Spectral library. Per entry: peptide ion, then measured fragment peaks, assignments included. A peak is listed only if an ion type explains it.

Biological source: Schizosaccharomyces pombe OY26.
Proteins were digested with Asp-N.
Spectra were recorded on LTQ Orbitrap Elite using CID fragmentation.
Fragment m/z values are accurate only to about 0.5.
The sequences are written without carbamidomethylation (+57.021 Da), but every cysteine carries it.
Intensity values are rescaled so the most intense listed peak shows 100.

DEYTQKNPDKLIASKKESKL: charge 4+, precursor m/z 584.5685
245.04 -- 31 "b2"
486.48 -- 52 "y13³⁺"
559.29 -- 53 "y10²⁺"
643.67 -- 100 "y17³⁺"
735.68 -- 83 "b19³⁺"
How sure: very high

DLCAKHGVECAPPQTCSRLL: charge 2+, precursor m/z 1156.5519
707.31 -- 26 "b6-H2O"
749.42 -- 10 "y6"
782.33 -- 11 "b7"
881.45 -- 11 "b8"
882.39 -- 5 "b8+i"
927.01 -- 4 "y16²⁺"
974.51 -- 13 "y8"
975.49 -- 9 "y8+i"
992.56 -- 5 "b9-H2O"
1010.49 -- 10 "b9"
1011.62 -- 5 "b9+i"
1042.56 -- 6 "y18²⁺"
1053.52 -- 6 "y9-H2O"
1054.54 -- 9 "y9-NH3"
1055.60 -- 7 "y9-NH3+i"
1071.53 -- 100 "y9"
1072.54 -- 50 "y9+i"
1099.28 -- 36 "y19²⁺"
1213.55 -- 7 "a11"
1223.57 -- 6 "b11-H2O"
1224.66 -- 8 "b11-NH3"
1241.56 -- 31 "b11"
1242.55 -- 19 "b11+i"
1302.64 -- 28 "y11"
1303.63 -- 14 "y11+i"
1413.79 -- 5 "y12-H2O"
1431.72 -- 25 "y12"
1432.73 -- 15 "y12+i"
1530.77 -- 9 "y13"
1587.84 -- 53 "y14"
1588.83 -- 37 "y14+i"
1724.87 -- 33 "y15"
1725.87 -- 30 "y15+i"
How sure: very high

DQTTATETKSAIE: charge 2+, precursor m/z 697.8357
244.13 -- 17 "b2"
261.02 -- 21 "y2"
428.16 -- 22 "b4-H2O"
499.20 -- 20 "b5-H2O"
517.24 -- 12 "b5"
547.28 -- 23 "y5"
600.21 -- 13 "b6-H2O"
618.17 -- 15 "b6"
624.28 -- 73 "b12²⁺"
630.31 -- 13 "y6-H2O"
648.30 -- 40 "y6"
649.24 -- 18 "y6+i"
777.45 -- 39 "y7"
830.31 -- 20 "b8-H2O"
848.46 -- 12 "b8"
878.42 -- 69 "y8"
879.56 -- 23 "y8+i"
949.51 -- 34 "y9"
1050.53 -- 24 "y10"
1116.43 -- 14 "b11-H2O"
1134.48 -- 100 "b11"
1135.65 -- 56 "b11+i"
1151.59 -- 22 "y11"
1152.51 -- 11 "y11+i"
1247.48 -- 20 "b12"
1248.55 -- 19 "b12+i"
How sure: very high

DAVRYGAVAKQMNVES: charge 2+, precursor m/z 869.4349
442.16 -- 15 "b4"
605.24 -- 9 "b5"
645.95 -- 14 "b12²⁺"
662.30 -- 12 "b6"
689.31 -- 11 "y6-H2O"
705.35 -- 9 "a7"
733.34 -- 28 "b7"
812.09 -- 40 "y15²⁺"
832.36 -- 100 "b8"
833.37 -- 35 "b8+i"
835.40 -- 13 "y7"
875.44 -- 15 "a9"
903.46 -- 84 "b9"
904.43 -- 35 "b9+i"
906.35 -- 18 "y8"
907.29 -- 8 "y8+i"
1031.54 -- 66 "b10"
1032.57 -- 29 "b10+i"
1142.60 -- 7 "b11-NH3"
1159.63 -- 26 "b11"
1160.66 -- 14 "b11+i"
1290.64 -- 13 "b12"
How sure: very high